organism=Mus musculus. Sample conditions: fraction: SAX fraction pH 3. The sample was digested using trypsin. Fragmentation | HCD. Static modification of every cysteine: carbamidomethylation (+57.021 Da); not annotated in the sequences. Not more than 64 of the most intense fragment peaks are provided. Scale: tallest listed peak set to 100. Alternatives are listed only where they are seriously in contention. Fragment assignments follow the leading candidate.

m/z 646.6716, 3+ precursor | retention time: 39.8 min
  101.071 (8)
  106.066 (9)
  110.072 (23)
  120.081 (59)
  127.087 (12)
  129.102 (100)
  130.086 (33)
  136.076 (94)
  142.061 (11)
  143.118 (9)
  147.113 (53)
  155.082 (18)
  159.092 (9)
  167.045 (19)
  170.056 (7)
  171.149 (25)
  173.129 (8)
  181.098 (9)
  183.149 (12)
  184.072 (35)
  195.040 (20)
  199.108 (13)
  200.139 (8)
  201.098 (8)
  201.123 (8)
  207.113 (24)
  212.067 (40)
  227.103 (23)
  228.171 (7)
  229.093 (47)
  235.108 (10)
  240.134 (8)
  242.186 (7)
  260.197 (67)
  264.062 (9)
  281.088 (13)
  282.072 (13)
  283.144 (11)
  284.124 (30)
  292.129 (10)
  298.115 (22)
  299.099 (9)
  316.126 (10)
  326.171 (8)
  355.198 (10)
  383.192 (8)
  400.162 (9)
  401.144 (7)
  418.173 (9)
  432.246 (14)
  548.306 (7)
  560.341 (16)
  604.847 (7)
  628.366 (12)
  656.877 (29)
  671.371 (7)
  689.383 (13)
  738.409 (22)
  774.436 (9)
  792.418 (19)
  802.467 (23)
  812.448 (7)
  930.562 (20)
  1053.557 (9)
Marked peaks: 147.113 y1 +K, 260.197 y2 +L, 432.246 y4 +GD, 560.341 y5 +K, 689.383 y6 +E, 802.467 y7 +I, 930.562 y8 +K, 628.366 y11^2 +PEV, 656.877 y12^2 +G, 738.409 y13^2 +Y, 229.093 b2 +NN, 316.126 b3 +S, 129.102 y1-H2O, 130.086 y1-NH3, 242.186 y2-H2O, 671.371 y6-H2O, 212.067 b2-NH3, 298.115 b3-H2O, 299.099 b3-NH3, 201.098 a2, 127.087 GP-CO internal, 155.082 GP internal, 199.108 PE-CO internal, 207.113 SF-CO internal, 227.103 PE internal, 228.171 VK internal, 235.108 SF internal, 284.124 GPE internal, 326.171 PEV internal, 383.192 GPEV internal, 120.081 imm F, 136.076 imm Y
Sequence: NNSFYGPEVKIEKGDLK (secure, 99%)
Formula: C87H136N22O28
Calculated monoisotopic mass: 1936.9894 Da
Precursor error: +1.8 ppm
Bonds covered: 12 of 16
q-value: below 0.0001
Source protein: Xanthine dehydrogenase/oxidase (Xdh, Q00519)
Location: 707-723
Taxon: Mus musculus
Measured neutral mass: 1936.993 Da
Order not fixed by the main ion series: P7-V9, G14-D15